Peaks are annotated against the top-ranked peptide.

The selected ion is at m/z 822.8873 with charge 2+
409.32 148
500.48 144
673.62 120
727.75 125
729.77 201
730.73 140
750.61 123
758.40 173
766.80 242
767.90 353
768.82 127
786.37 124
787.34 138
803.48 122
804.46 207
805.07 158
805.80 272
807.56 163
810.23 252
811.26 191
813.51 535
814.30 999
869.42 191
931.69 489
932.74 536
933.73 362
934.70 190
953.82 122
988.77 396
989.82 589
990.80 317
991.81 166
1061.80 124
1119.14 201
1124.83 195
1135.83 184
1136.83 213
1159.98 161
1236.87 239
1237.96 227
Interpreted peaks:
mz,ion
409.32,y3
750.61,y6
1124.83,y9
814.30,precursor-H2O^2
Plausible peptides: {"NENYNM(+15.99)LDLIAYR": "highly likely, 90%"}
Modifications: oxidation on M6
Calculated monoisotopic mass: 1643.7614 Da
Precursor error: -0.8 ppm
Share of listed intensity explained: 15%
Backbone bonds with an ion: 3 of 12
Precursor neutral mass: 1643.760 Da
Stretches of unproven order: N1-Y4, N5-L7, D8-I10, A11-R13

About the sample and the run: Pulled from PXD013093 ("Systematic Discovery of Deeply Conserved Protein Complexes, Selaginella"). This sample is of Selaginella moellendorffii origin. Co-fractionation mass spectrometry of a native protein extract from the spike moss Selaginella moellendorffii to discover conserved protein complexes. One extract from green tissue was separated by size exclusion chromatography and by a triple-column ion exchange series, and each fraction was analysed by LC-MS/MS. Recorded for this sample: run type: fraction series; material: green tissue; extract: native protein extract, size exclusion chromatography; fraction: SEC fraction 04. Protease for the digest: trypsin. The experiment used Orbitrap Fusion Lumos as its mass spectrometer. Low-resolution MS/MS; allow 0.5 m/z on fragment masses.